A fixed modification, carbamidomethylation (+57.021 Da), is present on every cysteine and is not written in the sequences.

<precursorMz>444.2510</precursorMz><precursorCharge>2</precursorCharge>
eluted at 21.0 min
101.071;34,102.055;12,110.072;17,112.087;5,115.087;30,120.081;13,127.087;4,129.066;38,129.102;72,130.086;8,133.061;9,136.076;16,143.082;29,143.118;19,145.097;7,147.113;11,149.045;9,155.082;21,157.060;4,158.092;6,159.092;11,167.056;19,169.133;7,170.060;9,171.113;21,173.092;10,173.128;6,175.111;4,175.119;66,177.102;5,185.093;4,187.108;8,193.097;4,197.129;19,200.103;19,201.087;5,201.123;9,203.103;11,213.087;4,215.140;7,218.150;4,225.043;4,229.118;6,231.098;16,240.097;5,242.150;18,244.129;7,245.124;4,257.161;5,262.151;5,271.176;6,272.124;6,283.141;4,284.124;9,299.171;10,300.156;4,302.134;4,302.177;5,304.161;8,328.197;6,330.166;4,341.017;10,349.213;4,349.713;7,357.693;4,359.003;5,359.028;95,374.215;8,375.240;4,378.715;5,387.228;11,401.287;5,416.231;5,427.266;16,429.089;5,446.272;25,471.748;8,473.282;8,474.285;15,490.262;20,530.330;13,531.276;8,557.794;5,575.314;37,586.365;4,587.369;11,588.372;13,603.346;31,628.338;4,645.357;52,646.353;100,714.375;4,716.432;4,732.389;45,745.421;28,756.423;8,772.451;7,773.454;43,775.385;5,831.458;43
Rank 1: AAVAEALSR, 99%
Formula: C37H66N12O13; Calculated mass: 886.4872 Da; Precursor error: +0.2 ppm; Residues the ladder does not order: A6-L7
Marked peaks: y1 175.12, y2 262.15, y4 446.27, y5 575.31, y6 646.35, y7 745.42, b2 143.08, b3 242.15, y1-NH3 158.09, y2-NH3 245.12, y6-H2O 628.34, a2 115.09, int(AEA) 272.12, int(VAE) 300.16, E immonium 102.06, R-NH3 immonium 112.09
Likely also present: IGQLVAQR, charge 2, m/z 442.77; its peaks: b2 171.11, b3 299.17, y3 374.22, y4 473.28, y5 586.37

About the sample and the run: The study's record names Homo sapiens and Mycobacterium tuberculosis H37Rv. Sample conditions: material: exhaled breath condensate; extract: total protein, trypsin digest. Digestion enzyme: trypsin. Acquisition instrument: Q Exactive HF-X.